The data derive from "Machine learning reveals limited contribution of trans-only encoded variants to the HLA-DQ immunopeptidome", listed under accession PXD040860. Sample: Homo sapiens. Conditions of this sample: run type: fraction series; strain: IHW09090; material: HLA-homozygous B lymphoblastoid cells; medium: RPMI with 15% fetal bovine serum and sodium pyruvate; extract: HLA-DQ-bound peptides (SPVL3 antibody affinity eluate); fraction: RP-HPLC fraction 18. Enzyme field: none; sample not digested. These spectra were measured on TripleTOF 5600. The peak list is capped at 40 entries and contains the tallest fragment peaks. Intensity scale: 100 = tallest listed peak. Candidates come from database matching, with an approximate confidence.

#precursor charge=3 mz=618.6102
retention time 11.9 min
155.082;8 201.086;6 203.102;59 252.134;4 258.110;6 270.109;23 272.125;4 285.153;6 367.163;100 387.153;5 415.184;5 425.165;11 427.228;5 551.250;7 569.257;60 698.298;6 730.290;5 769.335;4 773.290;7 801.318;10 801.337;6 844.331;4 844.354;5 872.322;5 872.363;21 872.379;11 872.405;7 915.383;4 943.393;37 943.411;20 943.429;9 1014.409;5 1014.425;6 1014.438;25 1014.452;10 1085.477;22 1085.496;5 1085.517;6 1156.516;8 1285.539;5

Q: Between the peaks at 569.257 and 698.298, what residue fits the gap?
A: The gap comes to 129.041. The residue that fits is glutamate (E), residue mass 129.043.

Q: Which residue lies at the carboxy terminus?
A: S = serine.

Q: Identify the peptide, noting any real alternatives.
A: VDEQEEAAAAAAEPGPDPS (99%)

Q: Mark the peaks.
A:
203.102 → y2+
415.184 → y4+
569.257 → y6+
698.298 → y7+
769.335 → y8+
730.290 → b6+
801.318 → b7+
872.363 → b8+
943.393 → b9+
1014.438 → b10+
1085.477 → b11+
1156.516 → b12+
1285.539 → b13+
551.250 → y6-H2O+
155.082 → PG internal
201.086 → EA internal
252.134 → PGP internal
258.110 → EQ internal
270.109 → GPD internal
272.125 → EAA internal
285.153 → AAAA internal
367.163 → PGPD internal
387.153 → EQE internal

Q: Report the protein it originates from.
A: Actin-related protein 2/3 complex subunit 5-like protein (ARPC5L, Q9BPX5), residues 24 to 42.